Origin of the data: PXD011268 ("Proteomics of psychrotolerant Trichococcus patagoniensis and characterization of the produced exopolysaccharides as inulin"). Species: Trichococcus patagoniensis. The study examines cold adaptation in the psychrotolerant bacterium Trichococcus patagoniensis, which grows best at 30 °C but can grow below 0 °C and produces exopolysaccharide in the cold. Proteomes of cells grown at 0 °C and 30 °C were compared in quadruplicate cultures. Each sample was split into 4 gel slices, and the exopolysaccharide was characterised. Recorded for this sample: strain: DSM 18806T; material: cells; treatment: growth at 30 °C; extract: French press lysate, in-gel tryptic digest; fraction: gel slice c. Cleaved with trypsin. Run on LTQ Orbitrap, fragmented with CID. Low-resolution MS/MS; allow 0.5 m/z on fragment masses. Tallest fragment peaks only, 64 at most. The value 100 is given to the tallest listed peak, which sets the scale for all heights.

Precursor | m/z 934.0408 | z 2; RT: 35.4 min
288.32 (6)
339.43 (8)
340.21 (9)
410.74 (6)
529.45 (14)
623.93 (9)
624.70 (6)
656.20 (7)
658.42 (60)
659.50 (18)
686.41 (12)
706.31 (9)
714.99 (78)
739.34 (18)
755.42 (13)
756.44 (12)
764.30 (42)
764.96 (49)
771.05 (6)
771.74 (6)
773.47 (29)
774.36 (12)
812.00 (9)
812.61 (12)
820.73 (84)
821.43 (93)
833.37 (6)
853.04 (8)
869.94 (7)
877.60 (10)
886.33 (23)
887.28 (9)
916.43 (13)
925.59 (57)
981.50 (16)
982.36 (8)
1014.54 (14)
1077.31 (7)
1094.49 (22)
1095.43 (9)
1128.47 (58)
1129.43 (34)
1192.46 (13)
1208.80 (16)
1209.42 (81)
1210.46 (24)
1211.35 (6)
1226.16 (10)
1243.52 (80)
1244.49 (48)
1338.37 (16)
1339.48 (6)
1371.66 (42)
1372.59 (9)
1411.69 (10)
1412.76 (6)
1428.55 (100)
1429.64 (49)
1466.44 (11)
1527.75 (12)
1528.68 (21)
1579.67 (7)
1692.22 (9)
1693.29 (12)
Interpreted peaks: 288.32 y(2) +LR, 529.45 y(4) +QI, 658.42 y(5) +E, 773.47 y(6) +D, 886.33 y(7) +I, 1014.54 y(8) +Q, 1128.47 y(9) +N, 1243.52 y(10) +D, 1371.66 y(11) +K, 686.41 y(11)^2+, 1428.55 y(12) +G, 714.99 y(12)^2+, 1527.75 y(13) +V, 764.30 y(13)^2+, 821.43 y(14)^2+ +L, 877.60 y(15)^2+ +I, 340.21 b(3) +LIL, 739.34 b(7), 981.50 b(9) +NQ, 1094.49 b(10) +I, 1209.42 b(11) +D, 1338.37 b(12) +E, 1466.44 b(13) +Q, 1579.67 b(14) +I, 1411.69 y(12)-NH3, 812.00 y(14)-H2O^2+, 1077.31 b(10)-NH3, 1192.46 b(11)-NH3, 755.42 y(13)-H2O^2+ or y(6)-H2O, 659.50 y(5) M+1, 774.36 y(6) M+1, 887.28 y(7) M+1, 982.36 b(9) M+1, 1095.43 b(10) M+1, 1129.43 y(9) M+1, 1210.46 b(11) M+1, 1244.49 y(10) M+1, 1339.48 b(12) M+1, 1372.59 y(11) M+1, 1412.76 y(12)-NH3 M+1, 1429.64 y(12) M+1
Best candidate: LILVGKDNQIDEQILR 0.99
Mods: none
Chemical formula: C82H143N23O26
Theoretical neutral mass: 1866.0575 Da
Share of listed intensity explained: 75%
Cleavages seen: 14 of 15
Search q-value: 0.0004
Organism: Trichococcus patagoniensis
Observed mass: 1866.067 Da